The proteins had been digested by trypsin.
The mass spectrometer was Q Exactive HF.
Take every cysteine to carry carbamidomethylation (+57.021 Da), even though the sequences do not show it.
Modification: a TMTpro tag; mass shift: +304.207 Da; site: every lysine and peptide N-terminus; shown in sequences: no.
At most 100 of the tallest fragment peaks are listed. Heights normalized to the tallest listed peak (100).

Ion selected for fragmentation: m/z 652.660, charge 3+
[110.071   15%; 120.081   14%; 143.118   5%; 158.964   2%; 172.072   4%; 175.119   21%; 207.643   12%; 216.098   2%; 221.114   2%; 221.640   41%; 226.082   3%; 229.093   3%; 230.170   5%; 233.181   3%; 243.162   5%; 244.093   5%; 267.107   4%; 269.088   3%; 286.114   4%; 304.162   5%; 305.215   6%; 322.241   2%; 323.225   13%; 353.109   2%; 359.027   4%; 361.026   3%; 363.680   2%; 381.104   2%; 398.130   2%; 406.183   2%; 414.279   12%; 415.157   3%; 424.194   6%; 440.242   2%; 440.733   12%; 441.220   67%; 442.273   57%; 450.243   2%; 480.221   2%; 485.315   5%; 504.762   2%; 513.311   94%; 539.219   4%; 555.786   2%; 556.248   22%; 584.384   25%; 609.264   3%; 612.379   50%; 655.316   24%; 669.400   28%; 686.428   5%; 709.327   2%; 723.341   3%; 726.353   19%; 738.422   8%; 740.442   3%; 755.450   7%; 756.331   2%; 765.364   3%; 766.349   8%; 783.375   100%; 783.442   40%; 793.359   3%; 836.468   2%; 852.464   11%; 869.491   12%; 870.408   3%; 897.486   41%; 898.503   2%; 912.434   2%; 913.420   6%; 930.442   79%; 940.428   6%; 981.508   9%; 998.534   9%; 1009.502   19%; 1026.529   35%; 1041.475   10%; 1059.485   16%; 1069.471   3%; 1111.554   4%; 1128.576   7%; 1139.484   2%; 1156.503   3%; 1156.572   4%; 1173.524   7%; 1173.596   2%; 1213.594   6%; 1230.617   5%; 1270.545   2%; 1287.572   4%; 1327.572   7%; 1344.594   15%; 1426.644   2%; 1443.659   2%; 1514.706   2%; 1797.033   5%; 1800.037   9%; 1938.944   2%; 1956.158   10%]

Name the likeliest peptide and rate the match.
HAVGNNEFGAVDHER
Confidence: very high, 99%

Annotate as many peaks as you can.
110.071	imm. H
120.081	imm. F
172.072	GN internal
175.119	y1
216.098	NE-CO internal
221.114	y3++
221.640	b1++
226.082	NE-H2O internal
229.093	NN internal
244.093	NE internal
267.107	HE internal
286.114	GNN internal
304.162	y2
305.215	intact tag
363.680	y6++
414.279	a1
415.157	GNNE internal
424.194	y3-NH3
440.242	b6-H2O++
440.733	b6-NH3++
441.220	y3
442.273	b1
485.315	a2
504.762	b7-H2O++
513.311	b2
539.219	y4-NH3
556.248	y4
584.384	a3
612.379	b3
655.316	y5
669.400	b4
709.327	y6-NH3
726.353	y6
755.450	a5
765.364	y7-H2O
766.349	y7-NH3
783.375	y7
783.442	b5
869.491	a6
897.486	b6
912.434	y8-H2O
913.420	y8-NH3
930.442	y8
998.534	a7
1009.502	b7-NH3
1026.529	b7
1041.475	y9-H2O
1059.485	y9
1156.503	y10-NH3
1156.572	b8-NH3
1173.524	y10
1173.596	b8
1213.594	b9-NH3
1230.617	b9
1270.545	y11-NH3
1287.572	y11
1327.572	y12-NH3
1344.594	y12
1426.644	y13-NH3
1443.659	y13
1514.706	y14

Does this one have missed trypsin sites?
No missed cleavages.

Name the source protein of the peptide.
[Pyruvate dehydrogenase [acetyl-transferring]]-phosphatase 1, mitochondrial (Pdp1, O88483), residues 485 to 499.

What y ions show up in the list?
y1, y2, y3, y4, y5, y6, y7, y8, y9, y10, y11, y12, y13 and y14.

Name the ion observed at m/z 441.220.
It is y3 at m/z 441.220: the last 3 residues (HER), charge 1+.